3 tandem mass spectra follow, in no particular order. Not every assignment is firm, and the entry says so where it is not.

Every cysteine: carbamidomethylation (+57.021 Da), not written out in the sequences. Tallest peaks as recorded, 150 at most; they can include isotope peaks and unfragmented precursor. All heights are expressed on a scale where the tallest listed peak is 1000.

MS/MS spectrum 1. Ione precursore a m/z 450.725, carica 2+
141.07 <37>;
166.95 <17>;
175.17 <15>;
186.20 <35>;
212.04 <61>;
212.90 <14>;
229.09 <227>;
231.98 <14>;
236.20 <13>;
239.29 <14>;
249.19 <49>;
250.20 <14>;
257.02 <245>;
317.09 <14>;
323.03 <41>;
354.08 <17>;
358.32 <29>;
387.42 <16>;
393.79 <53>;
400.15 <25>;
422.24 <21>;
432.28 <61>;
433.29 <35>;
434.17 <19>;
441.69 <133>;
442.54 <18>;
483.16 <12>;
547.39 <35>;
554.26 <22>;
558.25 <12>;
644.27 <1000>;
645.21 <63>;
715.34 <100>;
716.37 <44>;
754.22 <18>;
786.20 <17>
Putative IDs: no reliable match

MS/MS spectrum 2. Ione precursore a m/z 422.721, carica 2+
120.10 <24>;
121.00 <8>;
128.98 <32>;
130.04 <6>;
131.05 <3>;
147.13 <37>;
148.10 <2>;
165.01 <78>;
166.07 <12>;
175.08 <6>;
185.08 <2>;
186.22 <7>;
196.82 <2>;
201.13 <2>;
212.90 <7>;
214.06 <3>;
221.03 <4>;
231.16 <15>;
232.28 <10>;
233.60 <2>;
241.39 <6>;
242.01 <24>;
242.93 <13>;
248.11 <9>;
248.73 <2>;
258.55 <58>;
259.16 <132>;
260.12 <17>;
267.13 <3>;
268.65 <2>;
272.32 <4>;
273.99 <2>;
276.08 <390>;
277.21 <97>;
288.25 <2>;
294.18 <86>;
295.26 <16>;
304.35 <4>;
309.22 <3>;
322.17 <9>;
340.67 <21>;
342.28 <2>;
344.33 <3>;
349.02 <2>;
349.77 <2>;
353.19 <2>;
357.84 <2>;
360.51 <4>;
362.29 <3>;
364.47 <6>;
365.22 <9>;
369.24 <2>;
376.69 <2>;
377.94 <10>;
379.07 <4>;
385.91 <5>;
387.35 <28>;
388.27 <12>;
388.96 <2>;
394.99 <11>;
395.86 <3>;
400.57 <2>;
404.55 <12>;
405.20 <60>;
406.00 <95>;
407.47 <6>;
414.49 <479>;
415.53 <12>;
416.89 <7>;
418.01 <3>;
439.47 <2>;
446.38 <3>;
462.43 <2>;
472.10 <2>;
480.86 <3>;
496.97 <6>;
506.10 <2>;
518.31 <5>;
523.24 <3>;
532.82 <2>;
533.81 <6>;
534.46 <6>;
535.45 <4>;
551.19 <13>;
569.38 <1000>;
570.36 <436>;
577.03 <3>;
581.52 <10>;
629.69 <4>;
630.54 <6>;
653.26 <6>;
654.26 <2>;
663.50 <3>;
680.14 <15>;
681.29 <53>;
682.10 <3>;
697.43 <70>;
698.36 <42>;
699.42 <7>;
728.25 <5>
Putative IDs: {"FQFGAFK": 0.65}
What each peak is:
m/z 128.98: y1-H2O
m/z 147.13: y1
m/z 259.16: b2-NH3
m/z 276.08: b2
m/z 294.18: y2
m/z 406.00: b3-NH3
m/z 569.38: y5
m/z 570.36: y5 13C
m/z 681.29: b6-NH3
m/z 682.10: b6-NH3 13C
m/z 697.43: y6

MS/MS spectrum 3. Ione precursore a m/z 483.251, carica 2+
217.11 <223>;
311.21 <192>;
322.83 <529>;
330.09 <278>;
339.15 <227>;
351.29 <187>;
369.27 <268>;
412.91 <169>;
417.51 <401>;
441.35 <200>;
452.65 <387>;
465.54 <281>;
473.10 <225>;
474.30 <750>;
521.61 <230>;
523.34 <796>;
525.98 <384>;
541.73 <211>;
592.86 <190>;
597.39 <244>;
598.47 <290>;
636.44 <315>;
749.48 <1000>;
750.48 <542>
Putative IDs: {"TDLIDNFK": 0.70}
What each peak is:
m/z 217.11: b2
m/z 330.09: b3
m/z 474.30: precursor-H2O^2
m/z 523.34: y4
m/z 636.44: y5
m/z 749.48: y6
m/z 750.48: y6 13C

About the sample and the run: Material from Oryza sativa was analysed. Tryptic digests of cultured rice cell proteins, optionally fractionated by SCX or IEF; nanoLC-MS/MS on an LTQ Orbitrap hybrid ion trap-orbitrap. Proteins were subjected to digestion with trypsin. The instrument in this experiment was LTQ Orbitrap. Fragment tolerance: 0.5 m/z.